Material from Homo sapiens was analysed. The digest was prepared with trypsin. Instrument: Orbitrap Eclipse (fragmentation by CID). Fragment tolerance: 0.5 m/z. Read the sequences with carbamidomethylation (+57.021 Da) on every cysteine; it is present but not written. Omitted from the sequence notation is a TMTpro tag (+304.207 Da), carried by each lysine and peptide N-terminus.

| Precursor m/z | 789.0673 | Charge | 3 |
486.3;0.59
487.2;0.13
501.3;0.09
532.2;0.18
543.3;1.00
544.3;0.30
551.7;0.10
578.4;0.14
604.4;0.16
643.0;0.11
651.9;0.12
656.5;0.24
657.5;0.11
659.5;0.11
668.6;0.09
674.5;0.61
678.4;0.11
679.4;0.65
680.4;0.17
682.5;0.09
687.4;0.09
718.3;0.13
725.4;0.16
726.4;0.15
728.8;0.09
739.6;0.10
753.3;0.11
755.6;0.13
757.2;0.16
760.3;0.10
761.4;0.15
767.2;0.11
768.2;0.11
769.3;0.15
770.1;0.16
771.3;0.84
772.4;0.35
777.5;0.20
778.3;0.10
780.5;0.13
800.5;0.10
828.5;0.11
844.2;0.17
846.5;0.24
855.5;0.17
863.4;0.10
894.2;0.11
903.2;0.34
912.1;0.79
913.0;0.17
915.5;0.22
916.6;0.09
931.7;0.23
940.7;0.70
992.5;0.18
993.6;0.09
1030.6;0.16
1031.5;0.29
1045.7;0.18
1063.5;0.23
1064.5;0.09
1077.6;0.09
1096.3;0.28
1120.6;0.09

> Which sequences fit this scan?
SVSTPSEAGSQDSGDLGPLTR
Estimated probability: 0.99
Not ruled out: n/a

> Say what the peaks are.
486.3 = y4 | 487.2 = y4 13C | 543.3 = y5 | 544.3 = y5 13C | 578.4 = b3 | 604.4 = b10²⁺ | 651.9 = y13²⁺ | 656.5 = y6 | 657.5 = y6 13C | 668.6 = b11²⁺ | 679.4 = b4 | 680.4 = b4 13C | 687.4 = y14²⁺ | 771.3 = y7 | 772.4 = y7 13C | 828.5 = y8 | 844.2 = y17²⁺ | 855.5 = b15²⁺ | 863.4 = b6 | 903.2 = b16-H2O²⁺ | 912.1 = b16²⁺ | 915.5 = y9 | 916.6 = y9 13C | 940.7 = b17²⁺ | 992.5 = b7 | 993.6 = b7 13C | 1030.6 = y10 | 1045.7 = b19²⁺ | 1063.5 = b8 | 1064.5 = b8 13C | 1096.3 = b20²⁺ | 1120.6 = b9

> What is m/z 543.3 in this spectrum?
Assignment for m/z 543.3: y5, i.e. the last 5 residues (GPLTR), charge 1+.

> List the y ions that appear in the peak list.
y4, y5, y6, y7, y8, y9, y10, y13, y14 and y17.

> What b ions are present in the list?
b3, b4, b6, b7, b8, b9, b10, b11, b15, b16, b17, b19 and b20.